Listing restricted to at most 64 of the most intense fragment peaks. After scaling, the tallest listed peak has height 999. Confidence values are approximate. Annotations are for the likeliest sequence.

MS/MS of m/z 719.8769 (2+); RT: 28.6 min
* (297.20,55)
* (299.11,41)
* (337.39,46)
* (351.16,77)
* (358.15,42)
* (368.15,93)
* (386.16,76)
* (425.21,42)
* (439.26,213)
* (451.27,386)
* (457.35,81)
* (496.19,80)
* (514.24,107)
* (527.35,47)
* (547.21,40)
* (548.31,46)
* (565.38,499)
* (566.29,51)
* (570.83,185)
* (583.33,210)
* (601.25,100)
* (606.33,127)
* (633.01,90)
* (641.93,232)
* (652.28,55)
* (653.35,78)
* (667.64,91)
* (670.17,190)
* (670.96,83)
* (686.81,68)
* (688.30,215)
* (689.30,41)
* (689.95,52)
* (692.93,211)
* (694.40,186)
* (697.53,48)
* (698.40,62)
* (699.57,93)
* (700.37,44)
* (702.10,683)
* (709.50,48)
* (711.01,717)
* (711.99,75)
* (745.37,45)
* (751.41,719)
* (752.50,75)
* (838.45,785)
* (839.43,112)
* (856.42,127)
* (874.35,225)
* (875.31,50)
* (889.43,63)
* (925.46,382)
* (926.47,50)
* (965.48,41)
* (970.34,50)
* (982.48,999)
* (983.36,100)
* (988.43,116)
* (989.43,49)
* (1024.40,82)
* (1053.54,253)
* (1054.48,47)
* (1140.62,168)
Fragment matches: b4 (299.11), a5 (358.15), b5-H2O (368.15), b5 (386.16), b6-H2O (439.26), y1 (451.27), b6 (457.35), b7-H2O (496.19), b7 (514.24), y8²⁺ (527.35), y2-NH3 (548.31), y2 (565.38), y2 M+1 (566.29), y9²⁺ (570.83), b8-H2O (583.33), b8 (601.25), y10²⁺ (606.33), y11-H2O²⁺ (633.01), y11²⁺ (641.93), b9 (688.30), b9 M+1 (689.30), y3 (694.40), p-H2O²⁺ (711.01), b10 (745.37), y4 (751.41), y4 M+1 (752.50), y5 (838.45), y5 M+1 (839.43), b11-H2O (856.42), b11 (874.35), b11 M+1 (875.31), y6 (925.46), y6 M+1 (926.47), y7-NH3 (965.48), b12-H2O (970.34), y7 (982.48), y7 M+1 (983.36), b12 (988.43), b12 M+1 (989.43), y8 (1053.54), y8 M+1 (1054.48), y9 (1140.62)
Putative peptide: GVAASAGSSGENK(tmtpro)
Confidence in the match: 99%
Formula: C52[13C]7H100N16[15N]2O23
Mass error: +0.6 ppm
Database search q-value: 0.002
Species: Homo sapiens

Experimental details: In terms of species, the sample is from Homo sapiens. Experimental condition: strain: HEK293; material: streptavidin pulldown of cell lysate; extract: biotinylated proteins (BASU proximity labelling, streptavidin enrichment); mixed conditions: ZIKV sfRNA-BoxB or control RNA motif, Zika virus or mock infection. Proteolysis was carried out with trypsin. Acquired on Q Exactive HF with CID. Expect fragment mass errors of up to 0.5 m/z.